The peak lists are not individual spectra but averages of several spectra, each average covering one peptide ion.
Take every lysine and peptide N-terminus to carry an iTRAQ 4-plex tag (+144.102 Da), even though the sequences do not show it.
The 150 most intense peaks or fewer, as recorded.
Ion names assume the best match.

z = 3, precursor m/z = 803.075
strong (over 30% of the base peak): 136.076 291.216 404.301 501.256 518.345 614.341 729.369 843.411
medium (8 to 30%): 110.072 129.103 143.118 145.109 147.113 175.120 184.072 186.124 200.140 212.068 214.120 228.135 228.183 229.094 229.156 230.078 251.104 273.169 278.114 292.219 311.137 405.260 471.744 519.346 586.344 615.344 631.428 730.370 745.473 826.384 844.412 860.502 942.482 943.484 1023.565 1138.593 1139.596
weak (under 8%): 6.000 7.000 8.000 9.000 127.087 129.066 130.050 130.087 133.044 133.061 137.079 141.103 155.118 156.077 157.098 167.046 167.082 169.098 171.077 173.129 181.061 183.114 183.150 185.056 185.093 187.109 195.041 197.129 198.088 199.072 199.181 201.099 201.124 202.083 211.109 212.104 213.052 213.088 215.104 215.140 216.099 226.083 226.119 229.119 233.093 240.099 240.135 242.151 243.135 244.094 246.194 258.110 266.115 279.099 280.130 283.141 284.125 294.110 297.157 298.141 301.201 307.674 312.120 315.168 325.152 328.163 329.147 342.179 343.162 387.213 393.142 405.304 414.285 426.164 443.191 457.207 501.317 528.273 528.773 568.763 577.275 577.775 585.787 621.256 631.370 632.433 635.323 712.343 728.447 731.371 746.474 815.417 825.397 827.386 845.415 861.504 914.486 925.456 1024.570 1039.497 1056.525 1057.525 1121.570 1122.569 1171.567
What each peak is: 291.216 y(1), 404.301 y(2), 518.345 y(3), 631.428 y(4), 745.473 y(5), 860.502 y(6), 1023.565 y(7), 1138.593 y(8), 273.169 b(1), 387.213 b(2), 501.256 b(3), 614.341 b(4), 729.369 b(5), 843.411 b(6), 942.482 b(7), 1056.525 b(8), 501.317 y(3)-17, 728.447 y(5)-17, 1121.570 y(8)-17, 712.343 b(5)-17, 825.397 b(6)-18, 826.384 b(6)-17, 925.456 b(7)-17, 1039.497 b(8)-17, 586.344 a(4), 815.417 a(6), 914.486 a(7), 186.124 int(NV-28), 187.109 int(VD-28), 200.140 int(NL-28), 201.099 int(NN-28), 201.124 int(LD-28), 202.083 int(DN-28), 214.120 int(NV), 215.104 int(VD), 228.135 int(NL), 229.094 int(NN), 229.119 int(LD), 230.078 int(DN), 251.104 int(DY-28), 279.099 int(DY), 328.163 int(NVN), 329.147 int(DNV), 342.179 int(NNL), 343.162 int(NLD), 393.142 int(YDN), 443.191 int(DNVN), 457.207 int(NNLD), 136.076 immonium Y, 145.109 intact tag, 137.079 immonium Y M+1, 292.219 y(1) M+1, 405.304 y(2) M+1, 519.346 y(3) M+1, 615.344 b(4) M+1, 632.433 y(4) M+1, 730.370 b(5) M+1, 731.371 b(5) M+2, 746.474 y(5) M+1, 827.386 b(6)-17 M+1, 844.412 b(6) M+1, 845.415 b(6) M+2, 861.504 y(6) M+1, 943.484 b(7) M+1, 1024.570 y(7) M+1, 1057.525 b(8) M+1, 1122.569 y(8)-17 M+1, 1139.596 y(8) M+1
Match: QNNLDNVNNVDYDNLNIK (99%)
Modified residues: only the fixed ones
Elemental formula: C96[13C]6H163N29[15N]2O36
Explained intensity: 67%
Bond coverage: 16 of 17

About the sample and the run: The material is from Plasmodium falciparum. Ion dissociation was performed by HCD.